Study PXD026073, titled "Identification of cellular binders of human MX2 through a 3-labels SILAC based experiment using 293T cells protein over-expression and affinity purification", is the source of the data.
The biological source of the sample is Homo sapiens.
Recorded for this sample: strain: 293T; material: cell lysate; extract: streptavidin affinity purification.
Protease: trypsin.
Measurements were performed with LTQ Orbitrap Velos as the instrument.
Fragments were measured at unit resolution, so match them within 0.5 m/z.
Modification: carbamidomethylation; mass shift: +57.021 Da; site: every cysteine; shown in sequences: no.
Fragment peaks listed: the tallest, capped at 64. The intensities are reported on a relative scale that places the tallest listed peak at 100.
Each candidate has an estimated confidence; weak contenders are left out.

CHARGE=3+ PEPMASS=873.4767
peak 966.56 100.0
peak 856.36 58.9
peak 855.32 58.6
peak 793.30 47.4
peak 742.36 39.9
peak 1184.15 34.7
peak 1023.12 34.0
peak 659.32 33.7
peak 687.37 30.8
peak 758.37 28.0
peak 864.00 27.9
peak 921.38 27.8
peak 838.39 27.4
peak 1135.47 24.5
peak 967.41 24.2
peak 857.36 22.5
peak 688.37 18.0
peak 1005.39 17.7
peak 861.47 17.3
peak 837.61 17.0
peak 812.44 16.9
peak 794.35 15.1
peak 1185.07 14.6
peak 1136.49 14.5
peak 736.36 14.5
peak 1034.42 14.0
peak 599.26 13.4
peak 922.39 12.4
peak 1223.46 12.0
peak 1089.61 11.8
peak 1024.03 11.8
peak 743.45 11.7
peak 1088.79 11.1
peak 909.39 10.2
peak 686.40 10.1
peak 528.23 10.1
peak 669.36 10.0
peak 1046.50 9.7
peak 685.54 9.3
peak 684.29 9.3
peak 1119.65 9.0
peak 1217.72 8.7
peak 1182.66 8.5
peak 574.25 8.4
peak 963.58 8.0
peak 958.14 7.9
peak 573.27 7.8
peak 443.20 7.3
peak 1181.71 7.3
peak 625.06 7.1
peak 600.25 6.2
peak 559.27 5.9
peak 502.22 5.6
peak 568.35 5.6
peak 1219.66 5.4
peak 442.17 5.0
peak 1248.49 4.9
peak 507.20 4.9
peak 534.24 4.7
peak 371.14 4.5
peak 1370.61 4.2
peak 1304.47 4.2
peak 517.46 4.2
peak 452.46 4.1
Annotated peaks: 442.17 (b5), 528.23 (y4), 568.35 (y10++), 574.25 (b6), 599.26 (y5), 600.25 (y5 M+1), 625.06 (y11++), 669.36 (b7-H2O), 687.37 (b7), 688.37 (b7 M+1), 736.36 (y6), 742.36 (b14++), 793.30 (y7), 794.35 (y7 M+1), 861.47 (y15++), 921.38 (y8), 922.39 (y8 M+1), 966.56 (y17++), 1023.12 (y18++), 1034.42 (y9), 1046.50 (b20++), 1119.65 (b21++), 1135.47 (y10), 1136.49 (y10 M+1), 1184.15 (b22++), 1217.72 (y22++), 1219.66 (b23++), 1248.49 (y11), 1370.61 (b13)
Best candidate: IAAGEK(+4)IPLSQEEITLQGHAFEAR(+6) - near certain, 99%
PTMs: a SILAC label on K6 and a heavy SILAC label on R24; Molecular formula: C109[13C]6H182[2H]4N32O37; Theoretical neutral mass: 2617.4109 Da; Intensity explained: 51%; Bonds covered: 16 of 23; Protein match: Methylcrotonoyl-CoA carboxylase subunit alpha, mitochondrial (MCCC1, Q96RQ3); Residues: 362-385; Protein's organism: Homo sapiens; Neutral mass: 2617.408 Da; Order taken from the database: I1-A2, A3-E5, P8-L9, S10-E13